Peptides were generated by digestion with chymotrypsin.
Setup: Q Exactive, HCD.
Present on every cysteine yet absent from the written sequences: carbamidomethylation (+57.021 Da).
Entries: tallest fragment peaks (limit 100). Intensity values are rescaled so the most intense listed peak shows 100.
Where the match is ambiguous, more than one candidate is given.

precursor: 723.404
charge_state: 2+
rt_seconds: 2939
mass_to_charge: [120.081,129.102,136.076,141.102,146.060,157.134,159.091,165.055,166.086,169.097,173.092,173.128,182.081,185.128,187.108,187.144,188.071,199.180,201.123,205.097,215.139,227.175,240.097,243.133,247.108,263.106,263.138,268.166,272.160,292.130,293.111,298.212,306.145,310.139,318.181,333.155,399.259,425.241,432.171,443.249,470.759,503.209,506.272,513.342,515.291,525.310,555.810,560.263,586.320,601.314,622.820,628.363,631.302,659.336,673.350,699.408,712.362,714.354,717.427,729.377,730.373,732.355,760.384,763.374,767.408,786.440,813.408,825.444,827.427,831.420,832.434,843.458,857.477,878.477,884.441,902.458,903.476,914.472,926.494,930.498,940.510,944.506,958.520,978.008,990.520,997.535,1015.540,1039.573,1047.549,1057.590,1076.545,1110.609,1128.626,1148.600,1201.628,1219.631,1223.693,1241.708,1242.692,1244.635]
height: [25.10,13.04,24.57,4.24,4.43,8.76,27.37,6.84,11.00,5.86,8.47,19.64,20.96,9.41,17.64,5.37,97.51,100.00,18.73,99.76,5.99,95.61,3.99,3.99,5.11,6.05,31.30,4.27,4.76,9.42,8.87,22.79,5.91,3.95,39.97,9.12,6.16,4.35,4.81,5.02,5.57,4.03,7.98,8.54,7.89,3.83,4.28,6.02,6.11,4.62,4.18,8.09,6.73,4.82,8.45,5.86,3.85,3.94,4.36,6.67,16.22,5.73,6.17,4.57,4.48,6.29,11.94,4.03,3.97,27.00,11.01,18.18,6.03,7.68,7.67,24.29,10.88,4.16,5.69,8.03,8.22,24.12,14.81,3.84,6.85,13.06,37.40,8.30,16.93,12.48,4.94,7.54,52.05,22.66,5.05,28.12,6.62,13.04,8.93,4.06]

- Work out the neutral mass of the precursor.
  Applying (m/z − 1.00728) × 2 yields 1444.793 Da.

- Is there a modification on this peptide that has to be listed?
  None to report.

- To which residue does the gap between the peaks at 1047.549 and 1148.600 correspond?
  Observed difference: 101.051. Matching residue: threonine (T). Residue mass: 101.048.

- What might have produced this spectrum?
  ILATGSADKTVALW
P(correct): 99%
Alternative assignments: none

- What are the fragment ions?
  205.10: y1, 318.18: y2, 717.43: y6, 990.52: y9, 1047.55: y10, 1148.60: y11, 1219.63: y12, 227.18: b2, 298.21: b3, 399.26: b4, 729.38: b8, 857.48: b9, 958.52: b10, 1057.59: b11, 1128.63: b12, 1241.71: b13, 443.25: y8-H2O++, 1201.63: y12-H2O, 601.31: y12-H2O++, 940.51: b10-H2O, 470.76: b10-H2O++, 1039.57: b11-H2O, 1110.61: b12-H2O, 555.81: b12-H2O++, 1223.69: b13-H2O, 199.18: a2, 157.13: int(LA-CO), 173.09: int(AT), 173.13: int(TV-CO), 185.13: int(LA), 201.12: int(TV), 272.16: int(TVA), 159.09: immonium W

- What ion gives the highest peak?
  For m/z 199.180, the assignment is a2: the first 2 residues (IL), charge 1+, minus CO.

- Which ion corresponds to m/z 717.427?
  What appears at m/z 717.427 is y6, namely the last 6 residues (KTVALW), charge 1+.